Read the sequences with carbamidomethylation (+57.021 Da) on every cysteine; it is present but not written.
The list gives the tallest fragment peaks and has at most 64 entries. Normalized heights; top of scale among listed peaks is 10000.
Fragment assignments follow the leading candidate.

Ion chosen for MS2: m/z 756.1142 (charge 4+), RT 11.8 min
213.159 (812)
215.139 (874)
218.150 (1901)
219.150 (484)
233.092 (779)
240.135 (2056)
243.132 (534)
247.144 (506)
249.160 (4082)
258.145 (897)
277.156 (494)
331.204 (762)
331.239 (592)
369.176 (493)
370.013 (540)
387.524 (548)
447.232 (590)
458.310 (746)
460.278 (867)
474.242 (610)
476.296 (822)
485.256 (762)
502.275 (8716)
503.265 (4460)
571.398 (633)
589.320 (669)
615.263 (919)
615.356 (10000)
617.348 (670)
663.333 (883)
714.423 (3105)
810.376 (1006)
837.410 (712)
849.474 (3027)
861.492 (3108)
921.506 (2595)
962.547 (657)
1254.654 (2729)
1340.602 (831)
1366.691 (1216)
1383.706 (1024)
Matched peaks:
331.204: y3
502.275: y5
615.356: y6
714.423: y7
861.492: y8
Possible peptides:
* MKDENQNPLTNHTAGSVYCFVLGNGVR [60%]

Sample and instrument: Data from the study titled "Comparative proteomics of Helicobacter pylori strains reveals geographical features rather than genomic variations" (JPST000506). The sample: organism: Helicobacter pylori. Peptides were generated by digestion with trypsin.